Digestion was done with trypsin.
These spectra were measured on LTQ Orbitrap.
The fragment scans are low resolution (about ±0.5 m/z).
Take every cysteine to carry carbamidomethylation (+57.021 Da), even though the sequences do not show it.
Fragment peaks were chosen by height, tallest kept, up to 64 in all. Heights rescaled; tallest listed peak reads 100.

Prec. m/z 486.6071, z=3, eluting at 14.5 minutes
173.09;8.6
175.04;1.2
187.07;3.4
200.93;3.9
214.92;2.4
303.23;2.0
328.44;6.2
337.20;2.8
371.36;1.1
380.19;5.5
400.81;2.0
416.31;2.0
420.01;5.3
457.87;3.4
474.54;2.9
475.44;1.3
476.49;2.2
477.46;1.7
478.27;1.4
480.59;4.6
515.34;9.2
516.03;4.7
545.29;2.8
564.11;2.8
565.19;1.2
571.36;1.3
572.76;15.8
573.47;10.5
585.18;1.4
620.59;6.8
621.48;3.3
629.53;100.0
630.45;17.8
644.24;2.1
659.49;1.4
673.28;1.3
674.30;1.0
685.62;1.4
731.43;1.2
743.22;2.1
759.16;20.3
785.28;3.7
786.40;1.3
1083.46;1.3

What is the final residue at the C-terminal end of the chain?
R (arginine).

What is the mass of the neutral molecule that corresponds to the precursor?
1456.799 Da, found by subtracting 1.00728 from the m/z and multiplying the difference by 3.

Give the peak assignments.
629.53 -> y10^2, 572.76 -> y9^2, 515.34 -> y8^2, 173.09 -> a2, 420.01 -> y10^3, 480.59 -> precursor-18^3, 200.93 -> b2, 785.28 -> b7, 337.20 -> y5^2, 545.29 -> y4, 786.40 -> b7 isotope

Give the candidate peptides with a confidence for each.
SLIDRAEQEIKR (confidence 0.99)

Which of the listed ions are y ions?
y4, y5, y8, y9 and y10.

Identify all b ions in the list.
b2 and b7.

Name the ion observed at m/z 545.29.
m/z 545.29 is due to y4, that is, the last 4 residues (EIKR), charge 1+.

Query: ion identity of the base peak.
You are looking at y10^2 at m/z 629.53, which corresponds to the last 10 residues (IDRAEQEIKR), charge 2+.